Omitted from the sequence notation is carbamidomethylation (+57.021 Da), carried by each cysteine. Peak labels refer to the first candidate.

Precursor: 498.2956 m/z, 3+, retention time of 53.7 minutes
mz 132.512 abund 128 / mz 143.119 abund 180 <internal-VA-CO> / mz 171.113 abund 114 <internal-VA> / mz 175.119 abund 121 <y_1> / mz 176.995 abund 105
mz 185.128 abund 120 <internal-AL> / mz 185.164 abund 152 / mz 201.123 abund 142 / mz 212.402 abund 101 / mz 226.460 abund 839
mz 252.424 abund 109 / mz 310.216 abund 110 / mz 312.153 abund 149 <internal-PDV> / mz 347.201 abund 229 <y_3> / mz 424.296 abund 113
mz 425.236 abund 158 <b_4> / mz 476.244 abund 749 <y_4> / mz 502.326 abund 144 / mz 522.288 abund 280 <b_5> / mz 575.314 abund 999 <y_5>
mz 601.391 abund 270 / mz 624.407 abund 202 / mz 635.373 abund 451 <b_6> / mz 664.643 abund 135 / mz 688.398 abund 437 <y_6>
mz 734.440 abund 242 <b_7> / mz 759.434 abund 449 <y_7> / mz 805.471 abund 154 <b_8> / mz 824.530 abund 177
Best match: LPDVPIVALVETAR
Assignment confidence: 0.99
Modified residues: none
Calculated monoisotopic mass: 1491.8661 Da
Precursor mass error: -0.7 ppm
Bond coverage: 9 of 13
Residues the ladder does not order: L1-V4, T12-A13

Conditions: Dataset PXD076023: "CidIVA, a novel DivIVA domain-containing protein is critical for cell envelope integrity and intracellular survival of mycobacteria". FLAG immunoprecipitation from cell lysates; reduction with TCEP, alkylation with iodoacetamide, trypsin digestion 16 h at 37 °C, C18 cleanup; LC-MS/MS on Orbitrap, Proteome Discoverer results. Recorded for this sample: organism: Mycobacterium smegmatis; material: cell lysate immunoprecipitate; treatment: anti-FLAG pull-down; time: 12 h growth. Protein digestion was performed with trypsin. The mass spectrometer used was orbitrap, with HCD as the fragmentation method.